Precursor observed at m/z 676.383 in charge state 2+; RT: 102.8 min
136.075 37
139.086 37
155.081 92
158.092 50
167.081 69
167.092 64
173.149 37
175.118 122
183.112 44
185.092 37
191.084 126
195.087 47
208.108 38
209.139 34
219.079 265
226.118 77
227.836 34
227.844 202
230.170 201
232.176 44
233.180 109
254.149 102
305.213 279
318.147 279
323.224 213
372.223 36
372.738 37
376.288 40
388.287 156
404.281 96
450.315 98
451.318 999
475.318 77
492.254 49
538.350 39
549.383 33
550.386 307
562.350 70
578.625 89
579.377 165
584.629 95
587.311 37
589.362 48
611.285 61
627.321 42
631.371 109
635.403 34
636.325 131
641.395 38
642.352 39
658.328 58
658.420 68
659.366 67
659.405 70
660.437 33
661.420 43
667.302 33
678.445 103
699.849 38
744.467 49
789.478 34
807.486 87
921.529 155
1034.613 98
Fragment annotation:
155.081 b2-CH4SO
191.084 a2
219.079 b2
254.149 b3-CH4SO
305.213 intact tag
318.147 b3
451.318 y1
550.386 y2
660.437 y3-H2O
661.420 y3-NH3
678.445 y3
789.478 y4-H2O
807.486 y4
921.529 y5
1034.613 y6
Leading candidate: M(ox)AVLNEQVK(tmtpro)
Certainty: 99%
Molecular formula: C52[13C]7H103N13[15N]2O18S | Calculated monoisotopic mass: 1350.7502 Da | Neutral mass: 1350.751 Da | Stretches of unproven order: M1-A2

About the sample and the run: Sample from Homo sapiens. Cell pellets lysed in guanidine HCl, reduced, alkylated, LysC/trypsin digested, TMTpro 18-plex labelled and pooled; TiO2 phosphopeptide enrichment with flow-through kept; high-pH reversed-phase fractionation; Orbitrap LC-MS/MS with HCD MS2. Protease for the digest: trypsin. Which fragmentation method? HCD.